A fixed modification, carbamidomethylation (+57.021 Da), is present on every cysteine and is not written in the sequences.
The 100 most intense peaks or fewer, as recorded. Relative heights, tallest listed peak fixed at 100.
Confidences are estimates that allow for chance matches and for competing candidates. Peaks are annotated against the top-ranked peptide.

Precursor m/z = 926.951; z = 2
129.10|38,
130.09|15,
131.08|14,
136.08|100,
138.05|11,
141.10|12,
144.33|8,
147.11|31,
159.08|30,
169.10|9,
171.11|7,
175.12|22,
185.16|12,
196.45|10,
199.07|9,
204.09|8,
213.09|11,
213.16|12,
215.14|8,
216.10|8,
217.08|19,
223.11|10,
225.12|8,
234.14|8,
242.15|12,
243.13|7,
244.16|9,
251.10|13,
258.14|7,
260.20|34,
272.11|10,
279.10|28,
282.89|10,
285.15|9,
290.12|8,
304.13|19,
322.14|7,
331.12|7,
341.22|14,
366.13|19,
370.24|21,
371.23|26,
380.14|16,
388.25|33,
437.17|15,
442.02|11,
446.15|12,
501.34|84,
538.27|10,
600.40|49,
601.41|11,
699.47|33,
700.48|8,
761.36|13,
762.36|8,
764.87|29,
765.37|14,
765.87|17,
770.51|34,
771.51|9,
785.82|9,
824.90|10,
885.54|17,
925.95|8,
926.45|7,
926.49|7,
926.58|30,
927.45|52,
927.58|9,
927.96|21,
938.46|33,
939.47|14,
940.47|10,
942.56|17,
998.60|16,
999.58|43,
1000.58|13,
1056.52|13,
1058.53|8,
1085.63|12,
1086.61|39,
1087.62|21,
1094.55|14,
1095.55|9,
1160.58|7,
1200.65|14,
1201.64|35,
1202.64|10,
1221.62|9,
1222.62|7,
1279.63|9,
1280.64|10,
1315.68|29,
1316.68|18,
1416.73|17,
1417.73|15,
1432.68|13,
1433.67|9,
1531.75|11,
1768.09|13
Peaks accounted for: y1-H2O 129.10, y1-NH3 130.09, a2 131.08, Imm-Y 136.08, y1 147.11, b2 159.08, internal AV 171.11, internal VL-CO 185.16, internal DT-H2O 199.07, internal VL 213.16, internal TN 216.10, internal DT 217.08, internal SY-CO 223.11, internal LQ 242.15, internal SY 251.10, y2 260.20, internal YD 279.10, b3-H2O 304.13, b3 322.14, internal DTN 331.12, internal VLQ 341.22, internal SYD 366.13, y3-H2O 370.24, y3-NH3 371.23, internal YDT 380.14, y3 388.25, b4 437.17, internal DTND 446.15, y4 501.34, y5 600.40, y5 isotope 601.41, y6 699.47, y6 isotope 700.48, y7 770.51, y7 isotope 771.51, y8 885.54, y9 942.56, y10 999.58, y10 isotope 1000.58, y11 1086.61, y11 isotope 1087.62, y12 1201.64, y12 isotope 1202.64, y13 1315.68, y13 isotope 1316.68, y14 1416.73, y14 isotope 1417.73, y15 1531.75
First choice: ASYDTNDSGGN[+0.9840]AVVLQLK
Confidence in the match: 0.99
Mods: deamidation on N11
Chemical formula: C78H125N21O31
Explained intensity: 63%
Backbone bonds with an ion: 16 of 17
Protein's organism: Sparus aurata

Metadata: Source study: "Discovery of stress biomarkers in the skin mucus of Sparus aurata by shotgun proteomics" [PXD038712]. Sample organism: Sparus aurata. Experimental condition: material: skin mucus; treatment: hypoxia. Protease for the digest: trypsin. Run on Q Exactive.